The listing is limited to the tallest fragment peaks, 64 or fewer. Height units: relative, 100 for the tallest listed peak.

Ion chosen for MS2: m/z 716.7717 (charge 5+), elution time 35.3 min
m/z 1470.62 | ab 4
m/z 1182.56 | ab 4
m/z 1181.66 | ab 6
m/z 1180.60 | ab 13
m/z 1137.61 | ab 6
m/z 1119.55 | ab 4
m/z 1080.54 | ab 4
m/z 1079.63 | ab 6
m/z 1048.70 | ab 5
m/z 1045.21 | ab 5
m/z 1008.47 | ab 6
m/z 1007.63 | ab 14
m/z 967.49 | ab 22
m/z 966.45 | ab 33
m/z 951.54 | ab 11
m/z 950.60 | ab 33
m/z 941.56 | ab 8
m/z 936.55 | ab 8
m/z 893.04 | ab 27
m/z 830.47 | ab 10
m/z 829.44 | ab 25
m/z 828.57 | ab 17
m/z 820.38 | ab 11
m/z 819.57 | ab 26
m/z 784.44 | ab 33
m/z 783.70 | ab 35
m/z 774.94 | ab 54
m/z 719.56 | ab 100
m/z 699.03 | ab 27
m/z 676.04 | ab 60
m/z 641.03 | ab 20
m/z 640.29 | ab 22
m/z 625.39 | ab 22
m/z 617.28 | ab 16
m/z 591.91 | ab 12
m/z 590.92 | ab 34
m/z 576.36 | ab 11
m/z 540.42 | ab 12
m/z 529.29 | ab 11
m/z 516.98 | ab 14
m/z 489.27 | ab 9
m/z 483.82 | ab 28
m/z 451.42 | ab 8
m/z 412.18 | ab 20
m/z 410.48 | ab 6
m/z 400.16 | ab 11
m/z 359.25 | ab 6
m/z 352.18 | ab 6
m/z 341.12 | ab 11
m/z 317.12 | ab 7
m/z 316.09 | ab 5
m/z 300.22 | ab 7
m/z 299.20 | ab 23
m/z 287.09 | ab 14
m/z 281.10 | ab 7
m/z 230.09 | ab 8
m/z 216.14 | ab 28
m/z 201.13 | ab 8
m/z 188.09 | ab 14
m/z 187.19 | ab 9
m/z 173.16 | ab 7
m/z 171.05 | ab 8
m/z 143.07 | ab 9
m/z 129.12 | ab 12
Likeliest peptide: NTTIPTK(+43.01)HSQVFSTAEDNQSAVTIHVLQGERK (0.80); another sequence or form (0.20)
Precursor neutral mass: 3578.822 Da
Explained peaks: y1-H2O 129.12; a2 188.09; b2 216.14; b3-H2O 299.20; b3 317.12; b7++ 400.16; b4-H2O 412.18; y8++ 483.82; y4 489.27; y9++ 540.42; b10++ 576.36; y10++ 590.92; y5 617.28; y11++ 640.29; y12++ 676.04; y13++ 719.56; y14++ 783.70; y7 829.44; y7 isotope 830.47; b8 936.55; b17++ or b26+++ 950.60; y8 966.45; y8 isotope 967.49; y19++ 1048.70; y9 1079.63; y9 isotope 1080.54; y10 1180.60; y10 isotope 1181.66

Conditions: Cleaved with trypsin. Fragmentation was carried out by HCD, with Orbitrap Fusion as the instrument. Fragment m/z values are accurate only to about 0.5.